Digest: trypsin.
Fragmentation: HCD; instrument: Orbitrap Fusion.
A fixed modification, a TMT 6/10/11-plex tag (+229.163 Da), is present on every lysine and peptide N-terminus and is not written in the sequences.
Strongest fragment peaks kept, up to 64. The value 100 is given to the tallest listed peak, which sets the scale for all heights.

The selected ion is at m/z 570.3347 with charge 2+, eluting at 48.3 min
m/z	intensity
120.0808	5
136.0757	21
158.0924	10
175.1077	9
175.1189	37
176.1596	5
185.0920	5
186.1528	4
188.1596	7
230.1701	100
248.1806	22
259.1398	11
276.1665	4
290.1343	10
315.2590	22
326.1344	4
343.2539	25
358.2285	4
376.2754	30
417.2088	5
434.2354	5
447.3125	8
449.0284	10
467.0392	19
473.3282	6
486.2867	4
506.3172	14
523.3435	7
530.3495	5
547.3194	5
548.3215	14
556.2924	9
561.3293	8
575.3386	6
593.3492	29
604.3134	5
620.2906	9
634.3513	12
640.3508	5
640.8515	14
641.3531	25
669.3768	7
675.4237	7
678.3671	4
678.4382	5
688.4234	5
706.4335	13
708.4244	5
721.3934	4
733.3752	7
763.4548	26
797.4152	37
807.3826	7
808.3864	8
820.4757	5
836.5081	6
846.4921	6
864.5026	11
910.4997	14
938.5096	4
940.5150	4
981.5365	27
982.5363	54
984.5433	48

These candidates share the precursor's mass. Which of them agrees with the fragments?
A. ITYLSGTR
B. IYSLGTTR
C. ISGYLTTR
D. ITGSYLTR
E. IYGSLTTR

Best fit: B
For the b and y ions, the match counts are 5 for A, 12 for B, 6 for C, 5 for D and 8 for E.

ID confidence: high, 99%
Annotation: immonium Y (136.0757); y1-17 (158.0924); y1 (175.1189); cleaved tag (230.1701); y2-17 (259.1398); y2 (276.1665); a1 (315.2590); b1 (343.2539); y4-17 (417.2088); y4 (434.2354); b2 (506.3172); y5 (547.3194); p-18(2+) (561.3293); b3-18 (575.3386); b3 (593.3492); y6 (634.3513); a4 (678.4382); b4-18 (688.4234); b4 (706.4335); b5 (763.4548); y7 (797.4152); a6 (836.5081); b6-18 (846.4921); b6 (864.5026)